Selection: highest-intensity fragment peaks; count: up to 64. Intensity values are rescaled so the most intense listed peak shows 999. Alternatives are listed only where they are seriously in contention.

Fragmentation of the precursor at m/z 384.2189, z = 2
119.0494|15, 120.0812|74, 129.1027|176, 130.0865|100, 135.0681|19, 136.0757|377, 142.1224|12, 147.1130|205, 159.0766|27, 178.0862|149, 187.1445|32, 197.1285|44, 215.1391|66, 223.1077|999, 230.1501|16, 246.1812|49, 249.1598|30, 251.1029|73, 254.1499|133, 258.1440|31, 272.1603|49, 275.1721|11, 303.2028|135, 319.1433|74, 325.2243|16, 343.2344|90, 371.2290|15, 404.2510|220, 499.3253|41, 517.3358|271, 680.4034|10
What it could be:
#1 SYLTGVK, confident, 99%
PTMs: none
Formula: C35H58N8O11
Calculated mass: 766.4225 Da
Share of listed intensity explained: 86%
Precursor neutral mass: 766.423 Da
Order not shown by the fragments: none
Labelled peaks: y1 147.1130; y2 246.1812; y3 303.2028; y4 404.2510; y5 517.3358; y6 680.4034; b2 251.1029; y1-H2O 129.1027; y1-NH3 130.0865; y5-H2O 499.3253; a2 223.1077; int. TG 159.0766; int. LT-CO 187.1445; int. LT-H2O 197.1285; int. LT 215.1391; int. LTG-H2O 254.1499; int. TGV 258.1440; int. LTG 272.1603; int. LTGV 371.2290; imm Y 136.0757

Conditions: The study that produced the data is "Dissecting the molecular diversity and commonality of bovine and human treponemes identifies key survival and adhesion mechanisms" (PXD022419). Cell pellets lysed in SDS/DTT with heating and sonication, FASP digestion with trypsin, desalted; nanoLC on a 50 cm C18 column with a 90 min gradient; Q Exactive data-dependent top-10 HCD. Sample conditions: organism: Treponema pedis; material: cell pellet. Digested with trypsin. The instrument used was Q Exactive.